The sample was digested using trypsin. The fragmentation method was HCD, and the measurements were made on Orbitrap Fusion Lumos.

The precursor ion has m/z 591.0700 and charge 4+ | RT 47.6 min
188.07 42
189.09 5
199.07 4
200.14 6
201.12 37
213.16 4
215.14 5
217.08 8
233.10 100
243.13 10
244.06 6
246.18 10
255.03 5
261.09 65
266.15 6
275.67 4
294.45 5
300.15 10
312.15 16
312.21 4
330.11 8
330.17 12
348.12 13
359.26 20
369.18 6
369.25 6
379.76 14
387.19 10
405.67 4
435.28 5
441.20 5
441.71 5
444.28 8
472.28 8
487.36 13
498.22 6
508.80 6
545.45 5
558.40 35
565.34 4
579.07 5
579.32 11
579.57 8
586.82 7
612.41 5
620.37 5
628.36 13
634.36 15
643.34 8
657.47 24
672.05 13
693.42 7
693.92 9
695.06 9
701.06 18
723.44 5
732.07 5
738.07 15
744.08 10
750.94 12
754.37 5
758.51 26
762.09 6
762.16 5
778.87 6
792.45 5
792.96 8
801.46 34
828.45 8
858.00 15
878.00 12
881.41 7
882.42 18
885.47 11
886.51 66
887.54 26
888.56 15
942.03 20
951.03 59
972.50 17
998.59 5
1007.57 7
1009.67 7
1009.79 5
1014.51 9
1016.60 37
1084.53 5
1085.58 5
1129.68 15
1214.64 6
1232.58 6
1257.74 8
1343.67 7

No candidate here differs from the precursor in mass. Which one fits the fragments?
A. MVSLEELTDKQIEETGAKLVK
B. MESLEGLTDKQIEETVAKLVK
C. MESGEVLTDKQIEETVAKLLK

Answer: B (MESLEGLTDKQIEETVAKLVK).

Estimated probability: 0.99
Labelled peaks:
  246.18 y2 +VK
  359.26 y3 +L
  487.36 y4 +K
  558.40 y5 +A
  657.47 y6 +V
  758.51 y7 +T
  379.76 y7^2
  444.28 y8^2 +E
  1016.60 y9 +E
  508.80 y9^2
  1129.68 y10 +I
  565.34 y10^2
  1257.74 y11 +Q
  693.42 y12^2 +K
  750.94 y13^2 +D
  801.46 y14^2 +T
  858.00 y15^2 +L
  886.51 y16^2 +G
  951.03 y17^2 +E
  634.36 y17^3
  1007.57 y18^2 +L
  672.05 y18^3
  701.06 y19^3 +S
  744.08 y20^3 +E
  261.09 b2 +ME
  348.12 b3 +S
  1232.58 b11
  435.28 y8-H2O^2
  998.59 y9-H2O
  620.37 y11-H2O^2
  792.45 y14-H2O^2
  878.00 y16-NH3^2
  942.03 y17-H2O^2
  330.11 b3-H2O
  233.10 a2
  586.82 precursor-NH3^4
  189.09 int ES-CO
  199.07 int ES-H2O
  200.14 int AK
  201.12 int SL
  213.16 int LV
  215.14 int LT
  217.08 int ES
  243.13 int LE
  300.15 int LEG
  312.15 int ESL-H2O
  330.17 int ESL
  387.19 int SLEG
  693.92 y12^2 M+1
  792.96 y14-H2O^2 M+1